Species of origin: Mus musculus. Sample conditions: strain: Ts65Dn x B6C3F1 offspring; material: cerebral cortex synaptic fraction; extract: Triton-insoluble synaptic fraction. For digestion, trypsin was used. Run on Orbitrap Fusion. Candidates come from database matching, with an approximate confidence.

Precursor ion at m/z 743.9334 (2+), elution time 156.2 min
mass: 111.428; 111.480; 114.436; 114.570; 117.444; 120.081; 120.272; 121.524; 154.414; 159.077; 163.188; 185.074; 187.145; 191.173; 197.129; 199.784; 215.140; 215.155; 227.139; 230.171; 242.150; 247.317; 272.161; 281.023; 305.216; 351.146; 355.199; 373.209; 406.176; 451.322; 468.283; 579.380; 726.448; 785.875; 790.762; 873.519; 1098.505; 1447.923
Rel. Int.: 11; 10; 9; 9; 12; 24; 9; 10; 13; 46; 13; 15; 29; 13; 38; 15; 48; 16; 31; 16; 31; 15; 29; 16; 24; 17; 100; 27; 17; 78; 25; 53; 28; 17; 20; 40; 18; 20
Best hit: SALTIQFFQK(+304.21)
Reliability: high
Mods: a TMTpro tag on K10
Formula: C64[13C]7H112N14[15N]2O18
Calculated mass: 1485.8516 Da
Precursor mass error: +0.4 ppm
Explained intensity: 64%
Taxon: Mus musculus
Neutral mass: 1485.852 Da
Interpreted peaks:
mz,ion
120.081,immonium F
159.077,b2
187.145,int. LT-CO
197.129,int. LT-H2O
215.140,int. LT
242.150,int. IQ
272.161,b3
305.216,tag ion
355.199,b4-H2O
373.209,b4
451.322,y1
468.283,b5-H2O
579.380,y2
726.448,y3
873.519,y4